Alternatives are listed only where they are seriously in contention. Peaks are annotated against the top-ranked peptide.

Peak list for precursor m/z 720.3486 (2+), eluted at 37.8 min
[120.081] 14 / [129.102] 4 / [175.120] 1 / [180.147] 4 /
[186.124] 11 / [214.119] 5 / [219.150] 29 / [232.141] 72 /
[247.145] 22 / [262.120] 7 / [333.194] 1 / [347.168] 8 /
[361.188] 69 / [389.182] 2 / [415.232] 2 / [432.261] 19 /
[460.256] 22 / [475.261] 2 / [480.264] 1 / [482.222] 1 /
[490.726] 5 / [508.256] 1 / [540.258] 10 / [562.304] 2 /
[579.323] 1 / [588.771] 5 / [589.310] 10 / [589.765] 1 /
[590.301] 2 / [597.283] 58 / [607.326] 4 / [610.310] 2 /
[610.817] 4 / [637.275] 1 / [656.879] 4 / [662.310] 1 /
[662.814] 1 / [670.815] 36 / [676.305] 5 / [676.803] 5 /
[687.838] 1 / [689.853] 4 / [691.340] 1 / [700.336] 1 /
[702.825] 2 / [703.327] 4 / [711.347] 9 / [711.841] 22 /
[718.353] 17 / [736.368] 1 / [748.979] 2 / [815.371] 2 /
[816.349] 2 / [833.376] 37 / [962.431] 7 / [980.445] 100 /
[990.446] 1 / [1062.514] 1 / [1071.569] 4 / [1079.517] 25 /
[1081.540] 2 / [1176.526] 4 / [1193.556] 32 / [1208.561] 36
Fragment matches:
- y1, 175.120
- y2, 232.141
- y3, 347.168
- y4, 475.261
- y5, 589.310
- y6, 718.353
- y7, 833.376
- y8, 980.445
- y8++, 490.726
- y9, 1079.517
- y9++, 540.258
- y10, 1193.556
- y10++, 597.283
- y11++, 670.815
- b2, 247.145
- b3, 361.188
- b4, 460.256
- b5, 607.326
- b10, 1208.561
- y6-H2O, 700.336
- y7-H2O, 815.371
- y7-NH3, 816.349
- y8-H2O, 962.431
- y10-NH3, 1176.526
- y10-NH3++, 588.771
- y11-NH3++, 662.310
- b5-NH3, 590.301
- a2, 219.150
- a3, 333.194
- a4, 432.261
- precursor-H2O++, 711.347
- precursor-NH3++, 711.841
- int(NV-CO), 186.124
- int(NV), 214.119
- int(FN), 262.120
- int(FNVF), 508.256
- immonium F, 120.081
- y11-NH3++ 13C, 662.814
Proposed peptides:
1) VFNVFDENKDGR (prob. 99%)
Chemical formula: C63H94N18O21; Calculated monoisotopic mass: 1438.6841 Da; Precursor mass error: -1.0 ppm; Explained intensity: 92%; Bonds covered: 11 of 11; Source protein: Neuronal calcium sensor 1 (NCS1, P62166); Residues: 68-79; Protein's organism: Homo sapiens; Measured neutral mass: 1438.683 Da; Order not fixed by the main ion series: none

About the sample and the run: Species sampled: Homo sapiens. Fragmentation was done with HCD.